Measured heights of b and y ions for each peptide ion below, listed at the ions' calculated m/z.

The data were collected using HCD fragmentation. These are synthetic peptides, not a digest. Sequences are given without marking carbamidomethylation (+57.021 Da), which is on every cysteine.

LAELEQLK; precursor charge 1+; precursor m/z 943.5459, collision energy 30
[147.11] 11 <y1+>
[185.13] 28 <b2+>
[260.20] 20 <y2+>
[314.17] 100 <b3+>
[388.26] 61 <y3+>
[427.26] 44 <b4+>
[517.30] 57 <y4+>
[556.30] 47 <b5+>
[630.38] 51 <y5+>
[684.36] 73 <b6+>
[759.42] 29 <y6+>
[797.44] 33 <b7+>
[830.46] 11 <y7+>

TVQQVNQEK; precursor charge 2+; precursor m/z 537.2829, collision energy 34
[147.11] 23 <y1+>
[201.12] 59 <b2+>
[276.16] 13 <y2+>
[518.26] 91 <y4+>
[617.33] 55 <y5+>
[745.38] 56 <y6+>
[873.44] 100 <y7+>

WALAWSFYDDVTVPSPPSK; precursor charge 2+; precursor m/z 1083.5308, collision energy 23
[258.12] 8 <b2+>
[331.20] 1 <y3+>
[371.21] 9 <b3+>
[428.25] 21 <y4+>
[442.24] 12 <b4+>
[612.34] 100 <y6+>
[628.32] 13 <b5+>
[711.40] 10 <y7+>
[715.36] 5 <b6+>
[812.45] 9 <y8+>
[862.42] 4 <b7+>
[898.43] 2 <y16++>
[911.52] 2 <y9+>
[954.97] 4 <y17++>
[1025.49] 2 <b8+>
[1026.55] 5 <y10+>
[1140.51] 2 <b9+>
[1141.57] 9 <y11+>
[1255.54] 2 <b10+>
[1304.64] 10 <y12+>
[1354.61] 4 <b11+>
[1451.71] 6 <y13+>
[1455.66] 3 <b12+>
[1538.74] 11 <y14+>
[1554.73] 8 <b13+>
[1724.82] 3 <y15+>

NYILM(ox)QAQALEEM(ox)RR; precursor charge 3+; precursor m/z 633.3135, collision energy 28
[278.11] 37 <b2+>
[391.20] 31 <b3+>
[560.28] 11 <y9++>
[624.31] 40 <y10++>
[697.83] 43 <y11++>
[754.37] 100 <y12++>
[810.91] 77 <y13++>
[1119.56] 3 <y9+>

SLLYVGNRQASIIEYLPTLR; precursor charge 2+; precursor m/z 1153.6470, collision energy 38
[175.12] 85 <y1+>
[201.12] 82 <b2+>
[288.20] 20 <y2+>
[314.21] 100 <b3+>
[389.25] 3 <y3+>
[477.27] 29 <b4+>
[486.30] 70 <y4+>
[551.80] 6 <b10++>
[576.34] 9 <b5+>
[595.32] 13 <b11++>
[599.39] 22 <y5+>
[633.36] 3 <b6+>
[651.86] 3 <b12++>
[708.40] 2 <b13++>
[762.45] 59 <y6+>
[772.93] 3 <b14++>
[780.45] 3 <y13++>
[837.47] 2 <y14++>
[865.98] 5 <y15++>
[891.49] 20 <y7+>
[903.50] 20 <b8+>
[915.52] 6 <y16++>
[997.05] 7 <y17++>
[1004.58] 32 <y8+>
[1031.56] 6 <b9+>
[1053.59] 3 <y18++>
[1102.60] 11 <b10+>
[1117.66] 10 <y9+>
[1189.63] 13 <b11+>
[1204.69] 27 <y10+>
[1275.73] 33 <y11+>
[1302.72] 20 <b12+>
[1403.79] 21 <y12+>
[1415.80] 7 <b13+>
[1544.84] 30 <b14+>
[1707.91] 7 <b15+>
[1820.99] 6 <b16+>

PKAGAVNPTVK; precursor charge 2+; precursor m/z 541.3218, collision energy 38
[147.11] 100 <y1+>
[226.15] 95 <b2+>
[246.18] 40 <y2+>
[297.19] 27 <b3+>
[444.28] 85 <y4+>
[558.32] 25 <y5+>
[638.36] 15 <b7+>
[785.45] 15 <y8+>
[856.49] 30 <y9+>

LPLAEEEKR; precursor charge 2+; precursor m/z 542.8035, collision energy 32
[175.12] 7 <y1+>
[211.14] 23 <b2+>
[303.21] 10 <y2+>
[324.23] 4 <b3+>
[381.19] 3 <y6++>
[395.27] 2 <b4+>
[432.26] 3 <y3+>
[437.74] 7 <y7++>
[486.26] 100 <y8++>
[561.30] 7 <y4+>
[690.34] 15 <y5+>
[761.38] 44 <y6+>
[874.46] 32 <y7+>
[971.52] 11 <y8+>

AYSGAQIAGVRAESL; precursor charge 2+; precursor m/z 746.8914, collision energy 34
[132.10] 6 <y1+>
[219.13] 13 <y2+>
[235.11] 41 <b2+>
[322.14] 11 <b3+>
[379.16] 9 <b4+>
[450.20] 12 <b5+>
[575.31] 21 <y5+>
[578.26] 8 <b6+>
[674.38] 6 <y6+>
[691.34] 2 <b7+>
[731.40] 51 <y7+>
[802.44] 100 <y8+>
[915.53] 48 <y9+>
[1043.58] 30 <y10+>
[1074.57] 2 <b11+>
[1114.62] 10 <y11+>
[1145.61] 2 <b12+>
[1171.64] 19 <y12+>
[1258.68] 29 <y13+>
[1274.65] 2 <b13+>